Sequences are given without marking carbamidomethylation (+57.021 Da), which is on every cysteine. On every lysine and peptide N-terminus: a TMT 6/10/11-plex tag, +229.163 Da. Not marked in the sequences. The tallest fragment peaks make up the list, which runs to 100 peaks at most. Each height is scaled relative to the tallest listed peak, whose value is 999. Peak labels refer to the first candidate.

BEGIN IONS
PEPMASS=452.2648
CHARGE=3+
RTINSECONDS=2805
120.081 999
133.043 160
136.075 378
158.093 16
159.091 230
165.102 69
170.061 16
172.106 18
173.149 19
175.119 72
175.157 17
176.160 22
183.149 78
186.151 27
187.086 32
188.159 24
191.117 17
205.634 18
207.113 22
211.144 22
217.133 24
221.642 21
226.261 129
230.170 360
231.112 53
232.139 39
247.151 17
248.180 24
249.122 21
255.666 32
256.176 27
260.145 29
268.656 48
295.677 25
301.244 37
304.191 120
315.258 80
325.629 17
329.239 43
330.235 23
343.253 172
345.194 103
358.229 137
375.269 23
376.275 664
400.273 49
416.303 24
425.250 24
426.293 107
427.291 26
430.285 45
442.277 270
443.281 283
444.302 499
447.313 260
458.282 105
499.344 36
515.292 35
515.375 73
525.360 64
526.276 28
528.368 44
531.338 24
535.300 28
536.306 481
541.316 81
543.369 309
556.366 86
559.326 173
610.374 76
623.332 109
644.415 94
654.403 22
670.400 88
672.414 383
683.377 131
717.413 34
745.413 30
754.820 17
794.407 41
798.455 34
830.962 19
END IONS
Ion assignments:
120.081 immonium F
133.043 immonium C(cam)
230.170 cleaved tag
260.145 y2-NH3++
268.656 y2++
315.258 a1
343.253 b1
376.275 y1
416.303 a2
426.293 b2-H2O
444.302 b2
515.375 a3
525.360 b3-H2O
536.306 y2
543.369 b3
644.415 a4
654.403 b4-H2O
672.414 b4
683.377 y3
794.407 y4-H2O
Proposed sequence: ITVEFCK - 0.95
Chemical formula: C56[13C]8H105N11[15N]2O16S; Calculated monoisotopic mass: 1353.7732 Da; Intensity explained: 54%; Bond coverage: 6 of 6; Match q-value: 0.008; Protein: Probable RNA-binding protein 19 (RBM19, Q9Y4C8); Protein positions: 72-78; Protein's organism: Homo sapiens; Neutral mass: 1353.773 Da; Residues the ladder does not order: none

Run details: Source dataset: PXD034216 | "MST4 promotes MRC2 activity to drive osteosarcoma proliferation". This sample is of Homo sapiens origin. The sample: strain: SaOS-2; material: osteosarcoma cells; tmt mix: MST4 overexpression and empty vector control, three replicates each. Proteins were digested with trypsin. Acquisition details: instrument Orbitrap Fusion, fragmentation HCD.